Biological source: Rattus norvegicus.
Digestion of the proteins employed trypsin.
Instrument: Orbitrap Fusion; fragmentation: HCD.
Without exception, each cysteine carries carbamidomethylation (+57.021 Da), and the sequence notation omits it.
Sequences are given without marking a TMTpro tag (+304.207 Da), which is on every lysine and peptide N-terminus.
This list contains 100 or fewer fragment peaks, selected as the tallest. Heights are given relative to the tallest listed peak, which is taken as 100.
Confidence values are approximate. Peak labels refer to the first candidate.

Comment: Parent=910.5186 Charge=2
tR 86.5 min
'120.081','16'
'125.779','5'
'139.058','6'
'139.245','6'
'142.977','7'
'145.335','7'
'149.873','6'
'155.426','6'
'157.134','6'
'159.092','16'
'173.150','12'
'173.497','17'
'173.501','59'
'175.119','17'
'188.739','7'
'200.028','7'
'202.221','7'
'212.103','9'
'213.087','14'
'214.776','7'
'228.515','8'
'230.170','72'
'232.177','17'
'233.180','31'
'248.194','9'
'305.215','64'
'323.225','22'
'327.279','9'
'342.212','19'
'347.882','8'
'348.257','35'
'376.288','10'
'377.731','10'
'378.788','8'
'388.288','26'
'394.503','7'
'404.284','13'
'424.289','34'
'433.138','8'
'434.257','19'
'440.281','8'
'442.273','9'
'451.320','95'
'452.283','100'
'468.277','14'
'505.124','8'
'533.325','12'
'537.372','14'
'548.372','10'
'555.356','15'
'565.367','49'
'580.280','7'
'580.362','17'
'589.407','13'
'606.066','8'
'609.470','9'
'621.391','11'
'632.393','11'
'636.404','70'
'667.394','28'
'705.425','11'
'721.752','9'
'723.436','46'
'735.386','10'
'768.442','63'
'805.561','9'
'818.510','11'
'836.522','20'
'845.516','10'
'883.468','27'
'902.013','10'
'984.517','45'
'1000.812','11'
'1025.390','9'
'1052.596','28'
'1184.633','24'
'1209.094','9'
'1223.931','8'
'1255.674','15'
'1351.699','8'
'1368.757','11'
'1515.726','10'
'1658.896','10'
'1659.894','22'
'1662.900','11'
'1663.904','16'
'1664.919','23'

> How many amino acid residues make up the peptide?
11 residues in total.

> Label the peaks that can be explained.
120.081 is imm(F); 305.215 is whole tag; 424.289 is a1; 451.320 is y1; 452.283 is b1; 537.372 is a2; 565.367 is b2; 580.362 is y2; 636.404 is b3; 667.394 is y3; 705.425 is b4-H2O; 723.436 is b4; 768.442 is y4; 818.510 is b5-H2O; 836.522 is b5; 883.468 is y5; 902.013 is precursor-NH3^2+; 984.517 is y6; 1052.596 is b7; 1184.633 is y8; 1255.674 is y9; 1351.699 is b10-H2O; 1368.757 is y10

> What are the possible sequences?
1) FLASLTDTSEK - firm, 99%

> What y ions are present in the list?
y1, y2, y3, y4, y5, y6, y8, y9 and y10.

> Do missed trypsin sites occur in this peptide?
Zero.

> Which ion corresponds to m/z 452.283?
At m/z 452.283 the ion is b1, which denotes the first residue (F), charge 1+.

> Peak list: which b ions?
b1, b2, b3, b4, b5 and b7.